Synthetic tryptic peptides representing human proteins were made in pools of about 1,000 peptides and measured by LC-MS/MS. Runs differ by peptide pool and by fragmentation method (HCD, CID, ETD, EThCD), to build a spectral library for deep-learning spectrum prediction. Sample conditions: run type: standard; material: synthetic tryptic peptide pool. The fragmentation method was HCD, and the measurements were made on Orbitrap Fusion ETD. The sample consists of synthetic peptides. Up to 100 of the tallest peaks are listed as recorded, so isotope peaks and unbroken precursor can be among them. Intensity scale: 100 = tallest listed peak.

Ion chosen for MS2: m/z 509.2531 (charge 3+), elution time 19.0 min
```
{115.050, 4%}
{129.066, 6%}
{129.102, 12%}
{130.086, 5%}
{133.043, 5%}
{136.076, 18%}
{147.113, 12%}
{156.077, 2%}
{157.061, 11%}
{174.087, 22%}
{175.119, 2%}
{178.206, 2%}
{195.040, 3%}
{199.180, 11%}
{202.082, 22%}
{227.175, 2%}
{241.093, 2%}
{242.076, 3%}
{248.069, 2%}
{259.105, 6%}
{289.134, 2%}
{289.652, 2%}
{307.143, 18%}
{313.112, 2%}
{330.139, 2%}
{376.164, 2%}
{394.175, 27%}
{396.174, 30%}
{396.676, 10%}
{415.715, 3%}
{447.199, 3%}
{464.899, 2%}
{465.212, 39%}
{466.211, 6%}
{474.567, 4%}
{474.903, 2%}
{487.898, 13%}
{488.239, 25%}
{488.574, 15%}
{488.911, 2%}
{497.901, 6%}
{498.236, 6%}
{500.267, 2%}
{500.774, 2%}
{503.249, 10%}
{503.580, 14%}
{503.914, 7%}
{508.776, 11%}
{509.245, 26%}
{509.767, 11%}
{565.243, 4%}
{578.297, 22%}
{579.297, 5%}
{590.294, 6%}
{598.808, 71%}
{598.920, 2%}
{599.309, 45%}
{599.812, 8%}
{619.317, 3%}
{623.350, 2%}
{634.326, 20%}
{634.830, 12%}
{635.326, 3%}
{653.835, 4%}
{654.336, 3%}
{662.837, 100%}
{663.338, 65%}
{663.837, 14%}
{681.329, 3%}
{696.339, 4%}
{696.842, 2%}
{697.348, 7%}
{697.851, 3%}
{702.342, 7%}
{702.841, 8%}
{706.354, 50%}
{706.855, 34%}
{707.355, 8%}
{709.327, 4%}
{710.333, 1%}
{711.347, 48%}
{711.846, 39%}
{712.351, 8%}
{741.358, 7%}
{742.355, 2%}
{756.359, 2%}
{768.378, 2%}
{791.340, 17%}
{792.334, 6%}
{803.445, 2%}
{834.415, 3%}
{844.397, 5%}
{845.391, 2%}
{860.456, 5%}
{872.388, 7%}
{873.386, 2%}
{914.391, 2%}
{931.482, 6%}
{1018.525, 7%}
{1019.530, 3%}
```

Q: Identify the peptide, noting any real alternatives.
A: NSGAPRTTYLASC[+57.0215]K - almost certain, 99%

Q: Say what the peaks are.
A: 129.066: int GA, 129.102: y(1)-H2O, 130.086: y(1)-NH3, 133.043: immonium C(cam), 136.076: immonium Y, 147.113: y(1), 174.087: a(2), 202.082: b(2), 241.093: b(3)-H2O, 242.076: b(3)-NH3, 248.069: int SC[+57.0215], 259.105: b(3), 289.134: y(2)-H2O, 289.652: y(5)++, 307.143: y(2), 313.112: b(4)-NH3, 330.139: b(4), 376.164: y(3)-H2O, 394.175: y(3), 447.199: y(4)-H2O, 465.212: y(4), 466.211: y(4) 13C, 503.249: precursor-H2O+++, 503.580: precursor-NH3+++, 503.914: precursor-NH3+++ 13C, 509.245: precursor+++, 578.297: y(5), 579.297: y(5) 13C, 590.294: y(10)-NH3++, 598.808: y(10)++, 599.309: y(10)++ 13C, 599.812: y(10)++ 13C2, 619.317: int PRTTY, 634.326: y(11)++, 634.830: y(11)++ 13C, 635.326: y(11)++ 13C2, 653.835: y(12)-H2O++, 654.336: y(12)-H2O++ 13C, 662.837: y(12)++, 663.338: y(12)++ 13C, 663.837: y(12)++ 13C2, 697.348: y(13)-H2O++, 697.851: y(13)-H2O++ 13C, 706.354: y(13)++, 706.855: y(13)++ 13C, 707.355: y(13)++ 13C2, 741.358: y(6), 742.355: y(6) 13C

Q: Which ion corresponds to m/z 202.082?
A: The ion b(2) gives the peak at m/z 202.082; it corresponds to the first 2 residues (NS), charge 1+.

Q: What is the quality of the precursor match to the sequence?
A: Taking 509.2524 as the calculated m/z, the error equals +1.3 ppm.

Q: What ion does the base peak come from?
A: Ion y(12)++ is the peak at m/z 662.837: the last 12 residues (GAPRTTYLASCK), charge 2+.

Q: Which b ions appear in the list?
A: b2, b3 and b4.